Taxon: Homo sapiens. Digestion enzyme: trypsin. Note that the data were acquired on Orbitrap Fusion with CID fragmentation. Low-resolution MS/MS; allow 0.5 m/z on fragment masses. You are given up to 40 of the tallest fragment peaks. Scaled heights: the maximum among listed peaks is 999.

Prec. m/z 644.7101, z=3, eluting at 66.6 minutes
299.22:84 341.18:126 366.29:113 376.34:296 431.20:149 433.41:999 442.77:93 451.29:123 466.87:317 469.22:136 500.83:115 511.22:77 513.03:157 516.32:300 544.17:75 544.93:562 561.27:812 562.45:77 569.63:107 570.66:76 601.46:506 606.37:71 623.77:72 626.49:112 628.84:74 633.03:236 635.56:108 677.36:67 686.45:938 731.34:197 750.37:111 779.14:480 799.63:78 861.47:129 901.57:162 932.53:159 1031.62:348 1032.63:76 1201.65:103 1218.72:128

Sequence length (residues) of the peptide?
It has 15 residues.

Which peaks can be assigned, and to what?
376.34: y1 +K[TMT6plex]
433.41: y2 +G
561.27: y3 +Q
731.34: y4 +K[Acetyl]
366.29: y4 2+
901.57: y6 +GL
451.29: y6 2+
500.83: y7 2+ +V
861.47: b7
431.20: b7 2+
932.53: b8 +A
466.87: b8 2+
1031.62: b9 +V
516.32: b9 2+
544.93: b10 2+ +G
1201.65: b11 +L
601.46: b11 2+
686.45: b12 2+ +K[Acetyl]
750.37: b13 2+ +Q
779.14: b14 2+ +G
677.36: b12-H2O 2+
562.45: y3 13C
1032.63: b9 13C

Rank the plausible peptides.
[TMT6plex]-DTSASAVAVGLK[Acetyl]QGK[TMT6plex], 99%

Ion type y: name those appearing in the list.
y1, y2, y3, y4, y6 and y7.

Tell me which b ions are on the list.
b7, b8, b9, b10, b11, b12, b13 and b14.